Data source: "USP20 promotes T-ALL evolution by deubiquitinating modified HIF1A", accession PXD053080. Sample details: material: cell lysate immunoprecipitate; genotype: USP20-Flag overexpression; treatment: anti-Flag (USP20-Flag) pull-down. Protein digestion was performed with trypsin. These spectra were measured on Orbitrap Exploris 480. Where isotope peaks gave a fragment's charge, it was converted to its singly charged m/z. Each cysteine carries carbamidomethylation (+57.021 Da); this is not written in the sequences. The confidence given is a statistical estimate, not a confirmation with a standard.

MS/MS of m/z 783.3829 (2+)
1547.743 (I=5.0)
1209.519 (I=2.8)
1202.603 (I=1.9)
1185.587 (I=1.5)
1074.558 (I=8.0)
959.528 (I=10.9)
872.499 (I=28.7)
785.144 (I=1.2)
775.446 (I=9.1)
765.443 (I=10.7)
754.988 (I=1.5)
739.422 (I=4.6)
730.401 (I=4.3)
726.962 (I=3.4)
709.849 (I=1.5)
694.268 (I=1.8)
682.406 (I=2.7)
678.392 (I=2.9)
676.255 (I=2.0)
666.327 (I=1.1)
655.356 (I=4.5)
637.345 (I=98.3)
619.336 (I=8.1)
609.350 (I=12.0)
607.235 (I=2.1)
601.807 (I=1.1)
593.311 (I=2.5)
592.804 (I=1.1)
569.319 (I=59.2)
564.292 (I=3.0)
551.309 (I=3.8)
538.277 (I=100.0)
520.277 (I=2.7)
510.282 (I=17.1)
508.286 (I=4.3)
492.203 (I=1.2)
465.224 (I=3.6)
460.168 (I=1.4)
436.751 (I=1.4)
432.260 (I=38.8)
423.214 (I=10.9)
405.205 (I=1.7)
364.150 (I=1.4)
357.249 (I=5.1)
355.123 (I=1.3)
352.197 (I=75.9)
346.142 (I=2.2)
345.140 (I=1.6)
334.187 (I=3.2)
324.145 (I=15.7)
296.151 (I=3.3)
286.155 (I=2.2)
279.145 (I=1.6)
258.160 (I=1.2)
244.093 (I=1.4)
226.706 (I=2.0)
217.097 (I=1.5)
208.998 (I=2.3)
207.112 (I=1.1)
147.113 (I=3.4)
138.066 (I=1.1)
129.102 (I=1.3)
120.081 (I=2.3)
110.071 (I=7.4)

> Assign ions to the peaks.
y1+ +K 147.113, y3+ +PL 357.249, y6+ +PSH 678.392, y7+ +P 775.446, y8+ +P 872.499, y8++ 436.751, y9+ +S 959.528, y10+ +D 1074.558, y11+ +Q 1202.603, y11++ 601.807, y12++ +E 666.327, y13++ +S 709.849, b3+ +FSE 364.150, b4+ +Q 492.203, b5+ +D 607.235, b6+ +S 694.268, b11+ 1209.519, y1-H2O+ 129.102, y11-NH3+ 1185.587, y11-H2O++ 592.804, b2-H2O+ 217.097, b3-H2O+ 346.142, b6-H2O+ 676.255, a2+ 207.112, H immonium 110.071, F immonium 120.081

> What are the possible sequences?
FSEQDSPPPSHPLK (high)

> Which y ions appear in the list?
y1, y3, y6, y7, y8, y9, y10, y11, y12 and y13.

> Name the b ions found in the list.
b3, b4, b5, b6 and b11.

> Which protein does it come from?
Ubiquitin carboxyl-terminal hydrolase 20 (USP20, Q9Y2K6), residues 107 to 120.